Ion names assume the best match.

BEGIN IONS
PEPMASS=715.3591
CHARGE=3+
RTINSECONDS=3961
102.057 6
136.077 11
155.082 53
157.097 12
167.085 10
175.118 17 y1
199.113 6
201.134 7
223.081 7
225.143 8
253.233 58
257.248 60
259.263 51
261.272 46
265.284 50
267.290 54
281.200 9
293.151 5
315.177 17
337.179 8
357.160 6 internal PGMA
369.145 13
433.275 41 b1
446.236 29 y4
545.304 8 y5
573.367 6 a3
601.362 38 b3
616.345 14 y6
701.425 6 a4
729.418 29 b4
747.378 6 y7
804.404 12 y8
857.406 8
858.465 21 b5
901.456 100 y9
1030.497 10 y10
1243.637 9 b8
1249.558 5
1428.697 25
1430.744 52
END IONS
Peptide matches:
1) (tmtpro)-QPAQEQQEPGMAVPSSR | 0.99
Elemental formula: C83[13C]7H147N25[15N]2O31S
Precursor mass error: -4.6 ppm
Matched intensity: 38%
Cleavages seen: 12 of 16
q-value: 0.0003
Taxon: Cricetulus griseus
Neutral mass: 2143.055 Da

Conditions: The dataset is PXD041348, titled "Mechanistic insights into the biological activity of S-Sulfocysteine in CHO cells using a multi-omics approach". The sample was sourced from Cricetulus griseus. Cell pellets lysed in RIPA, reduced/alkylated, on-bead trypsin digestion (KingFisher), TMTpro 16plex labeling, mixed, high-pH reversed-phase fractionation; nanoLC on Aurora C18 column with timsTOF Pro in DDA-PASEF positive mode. Digestion was done with trypsin. Spectrometer: timsTOF Pro.